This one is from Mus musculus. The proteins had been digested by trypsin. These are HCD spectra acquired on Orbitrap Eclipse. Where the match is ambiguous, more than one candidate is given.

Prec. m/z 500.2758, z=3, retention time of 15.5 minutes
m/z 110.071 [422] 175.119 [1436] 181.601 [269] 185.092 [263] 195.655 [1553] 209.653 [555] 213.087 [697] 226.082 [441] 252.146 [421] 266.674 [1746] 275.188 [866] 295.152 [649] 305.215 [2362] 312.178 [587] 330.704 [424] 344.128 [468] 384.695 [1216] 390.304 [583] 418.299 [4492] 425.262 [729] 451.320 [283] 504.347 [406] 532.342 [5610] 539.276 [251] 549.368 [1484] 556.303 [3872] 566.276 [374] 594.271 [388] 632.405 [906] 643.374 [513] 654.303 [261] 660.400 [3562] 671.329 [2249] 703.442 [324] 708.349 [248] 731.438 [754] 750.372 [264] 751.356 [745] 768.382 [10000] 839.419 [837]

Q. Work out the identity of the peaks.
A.
* 175.119 = y1
* 312.178 = y2
* 425.262 = y3
* 556.303 = y4
* 671.329 = y5
* 768.382 = y6
* 384.695 = y6^2
* 839.419 = y7
* 418.299 = b1
* 532.342 = b2
* 660.400 = b3
* 731.438 = b4
* 295.152 = y2-NH3
* 539.276 = y4-NH3
* 654.303 = y5-NH3
* 750.372 = y6-H2O
* 751.356 = y6-NH3
* 643.374 = b3-NH3
* 390.304 = a1
* 504.347 = a2
* 632.405 = a3
* 703.442 = a4
* 185.092 = int(PD-CO)
* 213.087 = int(PD)
* 344.128 = int(PDM)
* 594.271 = int(PDMLH)
* 110.071 = H immonium
* 305.215 = tag ion

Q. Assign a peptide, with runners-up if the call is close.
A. [TMTpro]-LNQAPDMLHR [0.99]

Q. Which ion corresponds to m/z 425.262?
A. m/z: 425.262 | Ion: y3 | Description: the last 3 residues (LHR), charge 1+

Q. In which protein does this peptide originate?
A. Ras GTPase-activating protein-binding protein 1 (G3bp1, P97855), residues 23 to 32.

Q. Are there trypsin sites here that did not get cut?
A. No site was missed.

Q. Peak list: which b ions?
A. b1, b2, b3 and b4.